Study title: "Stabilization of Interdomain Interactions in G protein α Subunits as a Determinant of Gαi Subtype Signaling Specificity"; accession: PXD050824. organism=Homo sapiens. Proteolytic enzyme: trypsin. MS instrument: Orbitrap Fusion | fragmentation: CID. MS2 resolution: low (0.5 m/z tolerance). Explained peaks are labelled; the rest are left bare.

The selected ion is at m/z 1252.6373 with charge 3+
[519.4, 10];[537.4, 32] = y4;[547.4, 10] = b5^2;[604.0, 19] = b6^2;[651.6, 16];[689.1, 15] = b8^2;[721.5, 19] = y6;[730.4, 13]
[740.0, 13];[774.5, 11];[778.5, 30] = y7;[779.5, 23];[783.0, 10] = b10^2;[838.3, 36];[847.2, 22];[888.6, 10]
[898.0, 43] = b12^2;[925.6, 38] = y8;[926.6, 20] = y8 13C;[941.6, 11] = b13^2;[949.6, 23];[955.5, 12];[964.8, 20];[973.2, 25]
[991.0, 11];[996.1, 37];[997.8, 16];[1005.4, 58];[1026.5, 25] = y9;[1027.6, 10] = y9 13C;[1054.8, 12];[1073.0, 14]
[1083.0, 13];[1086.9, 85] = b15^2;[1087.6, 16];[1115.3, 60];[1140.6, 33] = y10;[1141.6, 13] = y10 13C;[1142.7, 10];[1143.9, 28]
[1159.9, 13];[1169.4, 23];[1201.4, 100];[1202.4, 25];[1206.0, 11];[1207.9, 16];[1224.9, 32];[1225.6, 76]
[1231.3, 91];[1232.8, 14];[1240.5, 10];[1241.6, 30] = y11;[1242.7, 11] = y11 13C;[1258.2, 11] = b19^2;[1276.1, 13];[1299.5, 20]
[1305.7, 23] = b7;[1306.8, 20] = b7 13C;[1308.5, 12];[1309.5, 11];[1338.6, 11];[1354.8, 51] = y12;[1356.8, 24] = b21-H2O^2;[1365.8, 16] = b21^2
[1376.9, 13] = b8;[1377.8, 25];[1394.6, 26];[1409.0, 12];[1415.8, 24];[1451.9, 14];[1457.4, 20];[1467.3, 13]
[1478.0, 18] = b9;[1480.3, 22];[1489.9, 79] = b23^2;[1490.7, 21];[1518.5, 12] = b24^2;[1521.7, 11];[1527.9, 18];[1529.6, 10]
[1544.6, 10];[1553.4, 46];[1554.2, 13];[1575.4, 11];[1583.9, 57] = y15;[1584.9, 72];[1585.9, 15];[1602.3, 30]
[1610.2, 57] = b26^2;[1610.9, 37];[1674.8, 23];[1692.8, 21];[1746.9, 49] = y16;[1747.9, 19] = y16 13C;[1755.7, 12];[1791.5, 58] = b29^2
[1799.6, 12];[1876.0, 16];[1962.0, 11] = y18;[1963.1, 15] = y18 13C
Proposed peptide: [+229.1629]-TK[+229.1629]EEM[+15.9949]IVATSQ[+0.9840]TSQYGGDLTNTFGAIQYAR, moderate